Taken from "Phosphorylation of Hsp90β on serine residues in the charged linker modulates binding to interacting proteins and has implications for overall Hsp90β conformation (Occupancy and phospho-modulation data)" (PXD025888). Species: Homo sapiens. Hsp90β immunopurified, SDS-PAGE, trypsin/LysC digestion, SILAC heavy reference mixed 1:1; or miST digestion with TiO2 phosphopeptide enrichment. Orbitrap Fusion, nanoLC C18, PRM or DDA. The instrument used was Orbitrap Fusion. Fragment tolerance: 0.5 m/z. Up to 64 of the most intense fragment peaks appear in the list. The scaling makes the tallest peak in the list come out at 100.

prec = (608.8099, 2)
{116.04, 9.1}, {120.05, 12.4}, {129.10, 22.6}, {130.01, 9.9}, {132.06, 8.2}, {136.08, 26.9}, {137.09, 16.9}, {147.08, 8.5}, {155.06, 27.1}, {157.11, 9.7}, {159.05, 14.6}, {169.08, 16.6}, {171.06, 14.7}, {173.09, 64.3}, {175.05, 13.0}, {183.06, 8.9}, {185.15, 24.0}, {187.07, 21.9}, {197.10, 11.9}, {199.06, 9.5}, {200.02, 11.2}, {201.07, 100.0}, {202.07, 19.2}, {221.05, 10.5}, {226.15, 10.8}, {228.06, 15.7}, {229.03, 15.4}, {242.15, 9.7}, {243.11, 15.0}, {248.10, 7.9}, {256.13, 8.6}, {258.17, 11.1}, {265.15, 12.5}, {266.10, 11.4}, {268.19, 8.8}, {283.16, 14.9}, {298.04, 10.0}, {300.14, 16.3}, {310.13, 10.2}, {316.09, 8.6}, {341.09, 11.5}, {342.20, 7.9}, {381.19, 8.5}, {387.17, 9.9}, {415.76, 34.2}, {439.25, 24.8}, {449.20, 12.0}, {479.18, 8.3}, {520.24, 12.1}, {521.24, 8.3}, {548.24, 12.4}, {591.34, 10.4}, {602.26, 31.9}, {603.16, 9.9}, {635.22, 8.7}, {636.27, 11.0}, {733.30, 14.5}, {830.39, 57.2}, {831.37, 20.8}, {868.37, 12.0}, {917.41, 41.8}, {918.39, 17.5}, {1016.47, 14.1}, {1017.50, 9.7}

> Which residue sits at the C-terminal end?
Lysine, i.e. K.

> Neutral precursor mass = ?
1215.605 Da [(m/z − 1.00728) × 2].

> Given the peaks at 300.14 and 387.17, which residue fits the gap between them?
Gap: 87.03 | Match: serine (S) | Residue mass: 87.03

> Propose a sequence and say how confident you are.
AEVSPMYGVQK(+8) [very high]

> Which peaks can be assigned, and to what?
155.06 → y1
283.16 → y2
439.25 → y4
602.26 → y5
733.30 → y6
830.39 → y7
415.76 → y7^2+
917.41 → y8
1016.47 → y9
201.07 → b2
300.14 → b3
387.17 → b4
265.15 → y2-H2O
183.06 → b2-H2O
173.09 → a2
136.08 → imm(Y)
603.16 → y5 isotope
831.37 → y7 isotope
918.39 → y8 isotope
1017.50 → y9 isotope

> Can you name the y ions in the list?
y1, y2, y4, y5, y6, y7, y8 and y9.

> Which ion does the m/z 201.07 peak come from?
m/z 201.07 represents b2, namely the first 2 residues (AE), charge 1+.

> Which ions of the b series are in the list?
b2, b3 and b4.